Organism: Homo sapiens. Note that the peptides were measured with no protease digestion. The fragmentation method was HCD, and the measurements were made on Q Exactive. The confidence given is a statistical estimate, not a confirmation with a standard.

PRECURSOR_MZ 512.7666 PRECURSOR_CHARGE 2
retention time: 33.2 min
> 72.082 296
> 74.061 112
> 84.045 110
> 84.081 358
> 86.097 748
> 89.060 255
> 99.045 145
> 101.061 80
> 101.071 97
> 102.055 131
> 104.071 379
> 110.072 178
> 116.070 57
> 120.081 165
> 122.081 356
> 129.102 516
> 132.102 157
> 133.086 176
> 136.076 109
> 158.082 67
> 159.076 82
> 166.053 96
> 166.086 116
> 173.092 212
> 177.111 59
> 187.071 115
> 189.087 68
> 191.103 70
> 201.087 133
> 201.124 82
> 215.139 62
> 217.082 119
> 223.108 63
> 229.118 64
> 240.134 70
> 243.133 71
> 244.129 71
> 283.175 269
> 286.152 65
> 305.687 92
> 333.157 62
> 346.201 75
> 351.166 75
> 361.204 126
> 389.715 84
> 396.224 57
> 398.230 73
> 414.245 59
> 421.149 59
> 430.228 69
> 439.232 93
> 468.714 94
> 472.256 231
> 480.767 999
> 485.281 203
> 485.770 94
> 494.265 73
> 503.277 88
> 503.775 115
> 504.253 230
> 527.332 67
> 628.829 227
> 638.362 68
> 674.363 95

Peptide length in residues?
It contains 8 residues.

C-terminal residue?
F (phenylalanine).

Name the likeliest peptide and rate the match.
REKLM(ox)QGF
Confidence in the match: 0.99

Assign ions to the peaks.
y1 +F (166.086) | y2 +G (223.108) | y3 +Q (351.166) | b2 +RE (286.152) | b3 +K (414.245) | b4 +L (527.332) | b5 +M(ox) (674.363) | b7++ +QG (430.228) | y3-H2O (333.157) | precursor-CH4SO++ (480.767) | precursor-NH3++ (504.253) | imm E-H2O (84.045) | imm K-NH3 (84.081) | imm L/I (86.097) | imm Q (101.071) | imm E (102.055) | imm F (120.081)

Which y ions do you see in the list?
y1, y2 and y3.

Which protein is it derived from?
Histone acetyltransferase type B catalytic subunit (HAT1, O14929), residues 302 to 309.

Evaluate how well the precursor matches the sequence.
Calculated m/z: 512.7659; error: +1.5 ppm.